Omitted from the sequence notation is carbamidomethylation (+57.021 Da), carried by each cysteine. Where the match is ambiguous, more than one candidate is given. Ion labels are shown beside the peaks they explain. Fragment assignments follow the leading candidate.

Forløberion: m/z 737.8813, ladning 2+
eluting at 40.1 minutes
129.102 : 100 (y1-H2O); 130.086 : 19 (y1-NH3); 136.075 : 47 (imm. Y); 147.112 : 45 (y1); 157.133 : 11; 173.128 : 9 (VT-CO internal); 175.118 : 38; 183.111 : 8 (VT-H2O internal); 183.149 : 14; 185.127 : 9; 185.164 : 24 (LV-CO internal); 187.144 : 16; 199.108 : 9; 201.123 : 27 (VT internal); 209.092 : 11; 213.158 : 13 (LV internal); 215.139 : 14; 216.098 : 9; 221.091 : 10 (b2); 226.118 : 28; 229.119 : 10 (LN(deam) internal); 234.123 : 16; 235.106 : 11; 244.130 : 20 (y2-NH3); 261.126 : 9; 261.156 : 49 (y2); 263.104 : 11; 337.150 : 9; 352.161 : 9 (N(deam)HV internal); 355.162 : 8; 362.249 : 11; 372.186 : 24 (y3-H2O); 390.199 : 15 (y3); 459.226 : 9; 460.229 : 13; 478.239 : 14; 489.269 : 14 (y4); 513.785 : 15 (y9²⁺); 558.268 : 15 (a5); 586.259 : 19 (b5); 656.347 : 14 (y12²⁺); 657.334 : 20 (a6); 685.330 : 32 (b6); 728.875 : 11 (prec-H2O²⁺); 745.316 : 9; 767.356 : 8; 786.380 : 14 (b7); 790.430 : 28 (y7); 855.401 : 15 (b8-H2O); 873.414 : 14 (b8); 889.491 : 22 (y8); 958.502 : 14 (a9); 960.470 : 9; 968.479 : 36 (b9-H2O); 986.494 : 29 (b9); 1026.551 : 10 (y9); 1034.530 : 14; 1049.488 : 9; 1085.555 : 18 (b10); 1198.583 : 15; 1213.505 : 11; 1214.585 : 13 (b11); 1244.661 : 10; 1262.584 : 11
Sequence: YGLN(deam)HVTSLVENK
Assignment confidence: very high
Chemical formula: C65H103N17O22; Precursor mass error: +1.1 ppm; Bond coverage: 11 of 12; Measured neutral mass: 1473.748 Da; Residues the ladder does not order: L3-N4

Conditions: Digestion: trypsin. Source instrument: Orbitrap Fusion Lumos.